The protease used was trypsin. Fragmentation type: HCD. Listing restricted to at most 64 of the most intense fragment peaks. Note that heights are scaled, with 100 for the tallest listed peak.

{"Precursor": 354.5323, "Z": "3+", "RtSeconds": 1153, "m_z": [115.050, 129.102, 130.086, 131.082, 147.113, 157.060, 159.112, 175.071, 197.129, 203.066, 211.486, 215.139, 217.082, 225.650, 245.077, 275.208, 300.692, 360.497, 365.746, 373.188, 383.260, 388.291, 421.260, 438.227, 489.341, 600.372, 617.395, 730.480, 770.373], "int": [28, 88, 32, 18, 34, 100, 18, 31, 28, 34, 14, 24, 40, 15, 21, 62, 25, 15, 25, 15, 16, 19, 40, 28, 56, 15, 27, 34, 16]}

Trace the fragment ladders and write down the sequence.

Precursor: m/z 354.5323; charge: 3+; neutral mass: 1060.575 Da.

The y series goes from the C-terminus, and its starting value is water plus a proton (19.018):
y1 147.113: +128.095 = K
y2 275.208: +128.095 = K
y3 388.291: +113.083 = L/I
y4 489.341: +101.050 = T
y5 617.395: +128.054 = Q
y6 730.480: +113.085 = L/I
Going from the last y ion to the whole peptide (MH+): 331.10 = a gap, left open

From these steps alone: (331.10 Da)LQTLKK. L stands for leucine or isoleucine, which have the same mass.

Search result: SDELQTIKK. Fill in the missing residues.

331.10: SDE, 331.102 by calculation
The peptide's calculated mass is 1060.576 Da.

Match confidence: 99%
Fragment ions: 129.102 -> y(1)-H2O | 130.086 -> y(1)-NH3 | 147.113 -> y(1) | 175.071 -> a(2) | 197.129 -> int(TI-H2O) | 203.066 -> b(2) | 215.139 -> int(TI) | 217.082 -> int(DE-CO) | 245.077 -> int(DE) | 275.208 -> y(2) | 300.692 -> y(5)-NH3 2+ | 365.746 -> y(6) 2+ | 388.291 -> y(3) | 421.260 -> y(7)-H2O 2+ | 489.341 -> y(4) | 600.372 -> y(5)-NH3 | 617.395 -> y(5) | 730.480 -> y(6)